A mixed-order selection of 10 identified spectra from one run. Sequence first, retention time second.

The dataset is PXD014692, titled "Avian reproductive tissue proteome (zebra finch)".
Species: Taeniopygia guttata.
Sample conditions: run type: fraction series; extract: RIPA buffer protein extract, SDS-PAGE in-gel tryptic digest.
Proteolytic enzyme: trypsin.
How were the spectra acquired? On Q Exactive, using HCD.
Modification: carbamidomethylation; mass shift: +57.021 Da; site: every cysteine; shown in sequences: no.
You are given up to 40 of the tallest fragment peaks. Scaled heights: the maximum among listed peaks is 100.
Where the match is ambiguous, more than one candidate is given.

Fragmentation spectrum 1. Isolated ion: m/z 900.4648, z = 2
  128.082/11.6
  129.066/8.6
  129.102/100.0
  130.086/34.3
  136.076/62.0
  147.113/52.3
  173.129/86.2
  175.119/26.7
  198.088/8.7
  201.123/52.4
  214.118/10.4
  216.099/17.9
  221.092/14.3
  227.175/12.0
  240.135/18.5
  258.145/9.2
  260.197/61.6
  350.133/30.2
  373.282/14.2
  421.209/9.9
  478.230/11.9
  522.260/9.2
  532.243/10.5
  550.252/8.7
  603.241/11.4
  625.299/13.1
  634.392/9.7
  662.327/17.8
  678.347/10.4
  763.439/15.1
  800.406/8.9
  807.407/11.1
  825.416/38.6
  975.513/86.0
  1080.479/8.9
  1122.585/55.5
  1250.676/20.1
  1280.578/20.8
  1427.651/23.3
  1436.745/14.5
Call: SIYGEKFPDENFILK (prob. 0.99)
Peak labels:
  129.102 y1-H2O
  173.129 a2
  975.513 y8
  136.076 Y immonium
  260.197 y2
  1122.585 y9
  201.123 b2
  147.113 y1
  825.416 b7
  130.086 y1-NH3
  350.133 internal YGE
  1427.651 b12
  1280.578 b11
  1250.676 y10
  240.135 internal EK-H2O
  763.439 y6
  1436.745 y12
  221.092 internal YG
  373.282 y3
  227.175 internal IL
  478.230 internal YGEK
  603.241 internal PDENF
  807.407 b7-H2O
  532.243 b5-H2O
  678.347 b6
  421.209 b4
  634.392 y5
  522.260 a5
  258.145 internal EK
  800.406 y13^2+
  550.252 b5
Retention time: 146.8 min

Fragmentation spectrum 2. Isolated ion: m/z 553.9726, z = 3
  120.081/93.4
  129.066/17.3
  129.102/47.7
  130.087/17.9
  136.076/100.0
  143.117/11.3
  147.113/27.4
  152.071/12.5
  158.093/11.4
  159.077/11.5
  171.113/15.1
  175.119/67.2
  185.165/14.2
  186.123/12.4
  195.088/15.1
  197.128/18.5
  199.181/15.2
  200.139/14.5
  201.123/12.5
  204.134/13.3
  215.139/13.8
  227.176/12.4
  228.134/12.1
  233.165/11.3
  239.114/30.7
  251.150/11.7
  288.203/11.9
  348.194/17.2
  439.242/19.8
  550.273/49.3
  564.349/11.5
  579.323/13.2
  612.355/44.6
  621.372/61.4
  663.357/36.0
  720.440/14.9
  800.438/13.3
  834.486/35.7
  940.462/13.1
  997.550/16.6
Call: HLGNQLYNVGYLLR (prob. 0.99)
Peak labels:
  136.076 Y immonium
  175.119 y1
  621.372 y5
  550.273 b5
  663.357 b6
  834.486 y7
  997.550 y8
  199.181 internal LL-CO
  171.113 internal LG
  720.440 y6
  940.462 b8
  227.176 internal LL
  288.203 y2
  251.150 b2
  564.349 y4
  158.093 y1-NH3
  143.117 internal LG-CO
Retention time: 148.6 min

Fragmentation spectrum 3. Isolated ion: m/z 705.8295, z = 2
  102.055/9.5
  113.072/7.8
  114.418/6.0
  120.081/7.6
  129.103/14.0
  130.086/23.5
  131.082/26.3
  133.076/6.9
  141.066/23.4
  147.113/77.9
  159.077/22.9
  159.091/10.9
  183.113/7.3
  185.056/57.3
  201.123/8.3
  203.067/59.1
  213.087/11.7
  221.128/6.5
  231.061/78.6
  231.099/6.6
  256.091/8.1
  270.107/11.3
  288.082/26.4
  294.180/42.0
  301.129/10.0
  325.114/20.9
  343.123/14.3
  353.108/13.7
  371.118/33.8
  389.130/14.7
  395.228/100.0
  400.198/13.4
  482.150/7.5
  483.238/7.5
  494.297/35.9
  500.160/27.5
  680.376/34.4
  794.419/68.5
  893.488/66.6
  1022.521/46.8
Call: DDGTEVNWVTFK (prob. 0.99)
Peak labels:
  395.228 y3
  231.061 b2
  147.113 y1
  794.419 y6
  893.488 y7
  203.067 a2
  1022.521 y8
  294.180 y2
  494.297 y4
  680.376 y5
  371.118 b4-H2O
  500.160 b5-H2O
  288.082 b3
  131.082 internal GT-CO
  130.086 y1-NH3
  141.066 internal GT-H2O
  159.077 internal GT
  389.130 b4
  129.103 y1-H2O
  400.198 internal VNW
  213.087 internal TE-H2O
  159.091 W immonium
  301.129 internal NW
  102.055 E immonium
  201.123 internal VT
  120.081 F immonium
  183.113 internal VT-H2O
  231.099 internal TE
Retention time: 122.9 min

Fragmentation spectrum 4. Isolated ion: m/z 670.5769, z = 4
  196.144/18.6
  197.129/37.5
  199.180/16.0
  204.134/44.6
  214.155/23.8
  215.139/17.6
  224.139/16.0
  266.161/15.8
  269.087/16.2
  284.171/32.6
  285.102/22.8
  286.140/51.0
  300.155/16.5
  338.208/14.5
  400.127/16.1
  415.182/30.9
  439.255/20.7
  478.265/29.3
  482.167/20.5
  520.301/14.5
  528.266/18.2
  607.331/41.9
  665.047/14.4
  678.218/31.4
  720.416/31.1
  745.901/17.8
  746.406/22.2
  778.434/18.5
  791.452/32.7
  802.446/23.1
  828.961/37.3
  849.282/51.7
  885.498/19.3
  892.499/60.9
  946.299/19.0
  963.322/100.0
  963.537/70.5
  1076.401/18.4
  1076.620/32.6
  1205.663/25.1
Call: M(+15.99)HDYDGNNLLDGLELATAISHVHK (prob. 0.98)
Peak labels:
  963.322 b8
  963.537 y9
  892.499 y8
  849.282 b7
  286.140 internal LDG
  607.331 y5
  791.452 y7
  1076.620 y10
  284.171 y2
  678.218 b5
  720.416 y6
  415.182 internal DGLE
  1205.663 y11
  802.446 y15^2+
  285.102 b2
  746.406 y14^2+ M+1
  482.167 b8^2+
  946.299 b8-NH3
  1076.401 b9
  745.901 y14^2+
  300.155 internal GLE
  400.127 b3
  266.161 y2-H2O
  520.301 y4
Retention time: 174.8 min

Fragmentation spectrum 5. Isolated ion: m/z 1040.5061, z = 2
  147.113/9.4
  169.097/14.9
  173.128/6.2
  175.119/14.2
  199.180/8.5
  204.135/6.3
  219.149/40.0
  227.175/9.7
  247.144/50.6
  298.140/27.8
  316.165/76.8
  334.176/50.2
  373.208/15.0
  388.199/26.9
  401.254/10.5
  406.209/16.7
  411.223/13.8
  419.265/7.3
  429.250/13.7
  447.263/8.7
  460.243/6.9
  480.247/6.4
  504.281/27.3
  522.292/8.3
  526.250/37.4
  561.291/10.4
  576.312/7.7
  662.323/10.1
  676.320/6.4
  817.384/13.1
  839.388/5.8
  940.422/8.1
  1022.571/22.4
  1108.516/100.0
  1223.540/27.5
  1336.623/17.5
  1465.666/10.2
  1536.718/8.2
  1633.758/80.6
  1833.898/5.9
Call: FVSLPAELDPATYDTSPEK (prob. 0.99)
Peak labels:
  1108.516 y10
  1633.758 y15
  316.165 b3-H2O
  247.144 b2
  334.176 b3
  219.149 a2
  526.250 internal PAELD
  298.140 internal PAE
  1223.540 y11
  1336.623 y12
  373.208 y3
  169.097 internal PA
  411.223 internal LPAE
  429.250 b4-H2O
  817.384 y15^2+
  561.291 y5
  1465.666 y13
  147.113 y1
  447.263 b4
  1536.718 y14
  940.422 y8
  419.265 a4
  460.243 y4
  676.320 y6
  1833.898 y17
  839.388 y7
Retention time: 171.4 min

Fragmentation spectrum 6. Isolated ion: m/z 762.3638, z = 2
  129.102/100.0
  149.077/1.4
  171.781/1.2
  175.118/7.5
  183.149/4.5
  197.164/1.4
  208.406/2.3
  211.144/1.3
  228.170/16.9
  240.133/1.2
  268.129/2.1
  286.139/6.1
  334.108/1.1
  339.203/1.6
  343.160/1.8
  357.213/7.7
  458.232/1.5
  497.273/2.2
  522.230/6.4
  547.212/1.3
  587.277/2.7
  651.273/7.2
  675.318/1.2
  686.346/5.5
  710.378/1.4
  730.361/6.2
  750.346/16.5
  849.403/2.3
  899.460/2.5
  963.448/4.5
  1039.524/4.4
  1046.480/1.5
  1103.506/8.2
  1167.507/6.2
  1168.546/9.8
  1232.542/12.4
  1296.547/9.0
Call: VKEGM(+15.99)NVVEAM(+15.99)ER (prob. 0.99)
Peak labels:
  228.170 b2
  750.346 y6
  1296.547 y11
  1103.506 y10-CH4SO
  357.213 b3
  175.118 y1
  651.273 y5
  522.230 y4
  1167.507 y10
  730.361 prec-CH4SO^2+
  686.346 y6-CH4SO
  963.448 y8
  587.277 y5-CH4SO
  849.403 y7
  339.203 b3-H2O
  458.232 y4-CH4SO
  710.378 b7-CH4SO
  211.144 b2-NH3
  675.318 b6
  334.108 internal EGM(+15.99)
Retention time: 48.3 min

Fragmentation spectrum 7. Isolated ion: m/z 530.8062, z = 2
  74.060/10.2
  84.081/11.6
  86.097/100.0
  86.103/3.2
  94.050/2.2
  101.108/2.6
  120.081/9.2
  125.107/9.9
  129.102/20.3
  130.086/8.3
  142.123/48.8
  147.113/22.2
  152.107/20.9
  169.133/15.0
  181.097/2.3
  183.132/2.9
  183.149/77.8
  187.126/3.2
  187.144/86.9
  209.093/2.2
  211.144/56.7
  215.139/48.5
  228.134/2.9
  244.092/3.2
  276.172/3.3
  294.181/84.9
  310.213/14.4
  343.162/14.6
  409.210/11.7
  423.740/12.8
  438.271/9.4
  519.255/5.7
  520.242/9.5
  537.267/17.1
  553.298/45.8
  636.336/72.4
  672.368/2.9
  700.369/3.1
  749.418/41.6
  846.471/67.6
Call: LTPLVQDFK (prob. 0.99)
Peak labels:
  86.097 L/I immonium
  187.144 a2
  294.181 y2
  183.149 internal PL-CO
  636.336 y5
  846.471 y7
  211.144 internal PL
  215.139 b2
  553.298 internal PLVQD
  749.418 y6
  147.113 y1
  129.102 y1-H2O
  537.267 y4
  343.162 internal VQD
  310.213 internal PLV
  423.740 y7^2+
  409.210 y3
  84.081 K-NH3 immonium
  74.060 T immonium
  520.242 y4-NH3
  438.271 internal PLVQ
  120.081 F immonium
  130.086 y1-NH3
  519.255 y4-H2O
  276.172 y2-H2O
  244.092 internal QD
  700.369 internal PLVQDF
  228.134 internal VQ
  101.108 K immonium
Retention time: 92.4 min

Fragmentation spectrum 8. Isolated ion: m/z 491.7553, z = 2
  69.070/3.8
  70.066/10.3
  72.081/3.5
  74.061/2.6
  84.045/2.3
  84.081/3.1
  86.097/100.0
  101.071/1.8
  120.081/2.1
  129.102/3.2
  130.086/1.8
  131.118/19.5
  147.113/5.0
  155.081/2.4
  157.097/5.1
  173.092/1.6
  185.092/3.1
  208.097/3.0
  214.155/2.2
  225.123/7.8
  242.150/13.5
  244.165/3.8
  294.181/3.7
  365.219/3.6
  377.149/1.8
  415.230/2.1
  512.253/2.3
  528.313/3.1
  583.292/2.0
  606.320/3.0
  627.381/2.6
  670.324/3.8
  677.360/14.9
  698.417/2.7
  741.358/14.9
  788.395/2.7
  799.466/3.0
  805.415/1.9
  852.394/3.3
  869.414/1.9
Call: IQASAM(+15.99)AFK (prob. 0.99)
Peak labels:
  86.097 L/I immonium
  741.358 y7
  677.360 y7-CH4SO
  242.150 b2
  225.123 b2-NH3
  147.113 y1
  670.324 y6
  294.181 y2
  365.219 y3
  852.394 y8-NH3
  129.102 y1-H2O
  84.081 K-NH3 immonium
  606.320 y6-CH4SO
  84.045 Q-NH3 immonium
  512.253 y4
  214.155 a2
  120.081 F immonium
  583.292 y5
  805.415 y8-CH4SO
  869.414 y8
  130.086 y1-NH3
  101.071 Q immonium
  377.149 internal ASAM(+15.99)
Retention time: 41.5 min

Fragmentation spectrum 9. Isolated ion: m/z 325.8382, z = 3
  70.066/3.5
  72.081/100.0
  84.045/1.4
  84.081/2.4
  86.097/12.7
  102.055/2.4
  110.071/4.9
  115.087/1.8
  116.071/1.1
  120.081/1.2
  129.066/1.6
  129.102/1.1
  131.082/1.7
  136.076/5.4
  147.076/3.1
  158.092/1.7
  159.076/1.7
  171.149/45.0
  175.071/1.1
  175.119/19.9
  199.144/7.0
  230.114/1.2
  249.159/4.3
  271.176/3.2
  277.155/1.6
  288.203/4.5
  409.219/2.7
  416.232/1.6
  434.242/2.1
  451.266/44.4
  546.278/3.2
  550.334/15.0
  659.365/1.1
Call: SSAALHFSR (prob. 0.99)
Peak labels:
  175.119 y1
  86.097 L/I immonium
  110.071 H immonium
  546.278 y4
  147.076 a2
  409.219 y3
  158.092 y1-NH3
  120.081 F immonium
  659.365 y5
  175.071 b2
Retention time: 37.8 min

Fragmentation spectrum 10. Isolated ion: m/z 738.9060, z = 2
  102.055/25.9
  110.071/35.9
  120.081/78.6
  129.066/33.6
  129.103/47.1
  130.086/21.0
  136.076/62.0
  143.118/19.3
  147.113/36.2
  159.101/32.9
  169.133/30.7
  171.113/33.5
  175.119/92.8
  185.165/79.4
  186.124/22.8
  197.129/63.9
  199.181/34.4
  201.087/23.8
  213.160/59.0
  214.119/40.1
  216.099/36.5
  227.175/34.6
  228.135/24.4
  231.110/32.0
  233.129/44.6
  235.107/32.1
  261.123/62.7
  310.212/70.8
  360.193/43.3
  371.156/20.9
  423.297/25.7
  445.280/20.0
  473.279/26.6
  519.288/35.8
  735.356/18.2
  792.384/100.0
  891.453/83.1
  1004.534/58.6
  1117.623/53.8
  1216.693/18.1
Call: YPVLLVGTDGSTVR (prob. 0.99)
Peak labels:
  792.384 y8
  175.119 y1
  891.453 y9
  185.165 internal VL-CO
  310.212 internal PVL
  197.129 internal PV
  261.123 b2
  136.076 Y immonium
  213.160 internal VL
  1004.534 y10
  1117.623 y11
  233.129 a2
  360.193 b3
  519.288 y5
  227.175 internal LL
  199.181 internal LL-CO
  169.133 internal PV-CO
  473.279 b4
  423.297 internal PVLL
  445.280 a4
  735.356 y7
  1216.693 y12
Retention time: 116.7 min